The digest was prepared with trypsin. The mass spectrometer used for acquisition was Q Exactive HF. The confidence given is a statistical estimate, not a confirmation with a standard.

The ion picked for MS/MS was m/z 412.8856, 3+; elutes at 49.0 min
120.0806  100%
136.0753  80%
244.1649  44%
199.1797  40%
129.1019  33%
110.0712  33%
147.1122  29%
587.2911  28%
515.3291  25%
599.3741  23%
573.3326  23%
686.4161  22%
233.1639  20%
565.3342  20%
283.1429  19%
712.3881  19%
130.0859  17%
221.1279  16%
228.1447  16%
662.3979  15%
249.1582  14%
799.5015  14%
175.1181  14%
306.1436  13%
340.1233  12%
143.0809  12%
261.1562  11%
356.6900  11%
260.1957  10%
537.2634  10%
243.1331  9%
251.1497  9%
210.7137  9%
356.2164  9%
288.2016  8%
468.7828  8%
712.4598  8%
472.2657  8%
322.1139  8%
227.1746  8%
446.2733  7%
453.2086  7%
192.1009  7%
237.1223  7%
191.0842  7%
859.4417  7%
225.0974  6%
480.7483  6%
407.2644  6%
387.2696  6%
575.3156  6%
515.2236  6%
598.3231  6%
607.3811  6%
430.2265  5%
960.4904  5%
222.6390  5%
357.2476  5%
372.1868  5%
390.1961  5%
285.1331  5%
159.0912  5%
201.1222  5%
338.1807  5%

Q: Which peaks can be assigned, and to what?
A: 110.07 -> imm(H), 120.08 -> imm(F), 129.10 -> y1-H2O, 130.09 -> y1-NH3, 136.08 -> imm(Y), 147.11 -> y1, 159.09 -> imm(W), 249.16 -> a2, 260.20 -> y2, 356.69 -> y5^2, 430.23 -> y6^2, 446.27 -> y3, 480.75 -> y7^2, 515.22 -> int(TFHE), 575.32 -> y4, 859.44 -> y6, 960.49 -> y7

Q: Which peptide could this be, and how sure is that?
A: LYTFHEWIK - very high, 99%
Likely also present: VDSHLLGEVLR, charge 3, m/z 413.23; its peaks: 175.12 -> y1, 288.20 -> y2, 387.27 -> y3, 573.33 -> y5, 686.42 -> y6, 799.50 -> y7